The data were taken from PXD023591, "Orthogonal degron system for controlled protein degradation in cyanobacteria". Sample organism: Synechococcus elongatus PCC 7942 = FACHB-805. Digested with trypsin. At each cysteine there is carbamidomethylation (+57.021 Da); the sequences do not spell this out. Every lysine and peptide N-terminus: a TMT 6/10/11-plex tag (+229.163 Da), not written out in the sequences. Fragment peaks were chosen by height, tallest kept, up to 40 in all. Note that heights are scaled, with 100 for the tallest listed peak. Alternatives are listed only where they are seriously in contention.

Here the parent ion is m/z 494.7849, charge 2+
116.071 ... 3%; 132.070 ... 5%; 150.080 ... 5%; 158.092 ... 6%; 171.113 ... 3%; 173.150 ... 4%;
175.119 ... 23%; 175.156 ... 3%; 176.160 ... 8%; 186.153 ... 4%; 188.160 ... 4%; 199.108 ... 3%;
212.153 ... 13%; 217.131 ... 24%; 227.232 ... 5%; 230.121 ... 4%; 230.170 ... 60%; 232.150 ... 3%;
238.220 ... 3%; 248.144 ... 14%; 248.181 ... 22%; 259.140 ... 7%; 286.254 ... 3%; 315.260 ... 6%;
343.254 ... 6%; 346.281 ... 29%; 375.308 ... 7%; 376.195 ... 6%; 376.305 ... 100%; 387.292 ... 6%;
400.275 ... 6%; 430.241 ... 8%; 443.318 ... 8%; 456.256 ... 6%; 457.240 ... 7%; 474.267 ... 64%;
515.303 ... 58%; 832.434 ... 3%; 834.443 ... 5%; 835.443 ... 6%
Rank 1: LGDPTTR, 98%
Modifications: only the fixed ones; Molecular formula: C39[13C]4H74N11[15N]O14; Mass error: +0.0 ppm; Intensity explained: 45%; Bond coverage: 4 of 6; Protein match: Photosystem II CP47 reaction center protein (psbB, P31094); Position in protein: 498-504; Taxon: Synechococcus elongatus; Precursor neutral mass: 987.555 Da; Order not fixed by the main ion series: P4-T6
Peaks accounted for: 175.12 y1, 474.27 y4, 343.25 b1, 400.28 b2, 515.30 b3, 158.09 y1-NH3, 259.14 y2-NH3, 456.26 y4-H2O, 457.24 y4-NH3, 315.26 a1, 230.17 tag ion